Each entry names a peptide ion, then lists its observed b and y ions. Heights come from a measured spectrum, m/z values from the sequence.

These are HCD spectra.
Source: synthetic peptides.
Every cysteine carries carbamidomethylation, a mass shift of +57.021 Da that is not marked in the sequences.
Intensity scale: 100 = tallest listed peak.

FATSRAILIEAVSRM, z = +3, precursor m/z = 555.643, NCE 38
150.06	9	y1
219.11	16	b2
246.63	5	y4++
282.15	7	b5++
306.16	6	y2
374.21	6	b7++
393.19	30	y3
430.75	6	b8++
492.26	48	y4
563.29	85	b5
634.33	20	b6
692.34	100	y6
723.91	56	y13++
747.41	46	b7
759.43	35	y14++
805.42	30	y7
860.50	69	b8
918.51	10	y8
973.58	19	b9
1102.63	12	b10

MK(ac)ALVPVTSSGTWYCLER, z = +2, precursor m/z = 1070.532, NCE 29
175.12	2	y1
302.15	38	b2
304.16	1	y2
373.19	87	b3
486.27	54	b4
577.28	2	y4
585.34	15	b5
740.34	3	y5
778.36	1	y13++
926.42	2	y6
1084.49	4	y8
1171.52	3	y9
1258.55	7	y10
1359.60	9	y11
1555.72	100	y13
1654.79	9	y14
1767.87	2	y15
1838.91	2	y16

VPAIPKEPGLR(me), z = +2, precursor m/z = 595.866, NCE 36
189.13	9	y1
197.13	15	b2
268.17	39	b3
381.25	6	b4
405.75	14	y7++
456.29	21	y4
462.29	3	y8++
546.33	9	y10++
585.34	6	y5
713.43	4	y6
810.48	100	y7
923.57	5	y8
994.60	9	y9
1091.66	2	y10

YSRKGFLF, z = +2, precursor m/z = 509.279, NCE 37
166.09	84	y1
251.10	5	b2
279.17	27	y2
296.66	2	b5++
370.20	29	b6++
407.20	20	b3
426.74	21	b7++
427.75	5	y7++
535.30	20	b4
592.32	35	b5
611.36	2	y5
739.39	100	b6
767.46	8	y6
852.47	21	b7
854.49	30	y7

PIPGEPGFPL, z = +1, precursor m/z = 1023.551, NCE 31
211.14	12	b2
229.15	74	y2
376.22	12	y3
494.26	16	b5
530.30	100	y5
648.34	4	b7
659.34	4	y6
795.40	32	b8
813.41	65	y8
926.50	3	y9

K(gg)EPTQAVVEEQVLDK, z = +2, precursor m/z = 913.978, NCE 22
147.11	4	y1
262.14	8	y2
372.19	86	b2
375.22	10	y3
469.24	2	b3
474.29	4	y4
570.29	5	b4
602.35	3	y5
698.35	10	b5
726.87	2	b12++
728.39	41	y13++
731.39	6	y6
769.38	9	b6
792.91	2	y14++
840.93	3	b14++
860.44	13	y7
868.45	13	b7
959.50	22	y8
967.52	12	b8
1058.57	12	y9
1096.56	3	b9
1129.61	17	y10
1257.67	8	y11
1358.72	2	y12
1452.73	4	b12
1455.77	100	y13
1565.82	4	b13

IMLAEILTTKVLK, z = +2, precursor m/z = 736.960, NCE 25
147.11	19	y1
245.13	63	b2
260.20	19	y2
358.22	34	b3
359.27	10	y3
429.25	15	b4
487.36	9	y4
557.83	4	b10++
588.41	14	y5
614.90	100	y11++
671.38	30	b6
680.42	40	y12++
689.46	42	y6
784.46	12	b7
802.54	61	y7
915.62	47	y8
1044.67	52	y9
1114.65	5	b10
1115.70	58	y10
1213.72	27	b11
1228.79	42	y11
1326.81	18	b12

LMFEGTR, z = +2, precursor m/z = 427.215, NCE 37
175.12	27	y1
245.13	7	b2
276.17	3	y2
333.19	49	y3
462.23	29	y4
609.30	100	y5
740.34	34	y6

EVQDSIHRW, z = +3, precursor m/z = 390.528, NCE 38
205.10	3	y1
249.63	35	y3++
306.17	7	y4++
349.69	7	y5++
361.20	39	y2
407.20	5	y6++
498.26	100	y3
611.34	16	y4
698.37	22	y5
813.40	11	y6

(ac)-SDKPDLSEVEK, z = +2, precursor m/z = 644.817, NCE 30
147.11	11	y1
276.16	10	y2
373.17	4	b3
375.22	9	y3
458.73	5	y8++
470.22	1	b4
504.27	3	y4
522.78	13	y9++
580.30	4	y10++
585.25	4	b5
591.30	7	y5
698.34	3	b6
704.38	12	y6
785.37	2	b7
819.41	6	y7
914.41	7	b8
916.46	100	y8
1013.48	3	b9
1044.56	2	y9
1142.52	3	b10

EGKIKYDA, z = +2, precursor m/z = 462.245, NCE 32
187.07	27	b2
205.08	79	y2
315.17	12	b3
360.21	5	b6++
368.15	23	y3
369.21	18	y6++
397.72	39	y7++
417.72	100	b7++
428.25	21	b4
496.24	98	y4
609.32	67	y5
719.41	10	b6
737.42	13	y6
794.44	11	y7
834.44	6	b7

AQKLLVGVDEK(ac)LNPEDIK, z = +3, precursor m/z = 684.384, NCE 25
147.11	18	y1
200.10	10	b2
260.20	18	y2
301.16	5	y5++
328.20	4	b3
355.73	1	b7++
358.18	3	y6++
375.22	10	y3
405.27	3	b8++
414.73	3	y7++
441.28	8	b4
462.78	6	b9++
499.78	12	y8++
504.27	3	y4
527.30	4	b10++
554.37	17	b5
564.30	9	y9++
601.32	94	y5
612.35	21	b11++
621.81	12	y10++
653.43	45	b6
668.90	6	b12++
671.35	3	y11++
699.86	10	y12++
710.46	14	b7
715.36	100	y6
725.92	12	b13++
749.39	8	y13++
805.94	3	y14++
809.52	25	b8
828.45	76	y7
896.48	7	b16++
924.55	11	b9
926.52	8	y16++
953.02	2	b17++
998.55	20	y8
1053.59	8	b10
1127.59	8	y9
1223.70	8	b11
1242.62	14	y10
1336.78	1	b12
1398.71	1	y12
1450.83	3	b13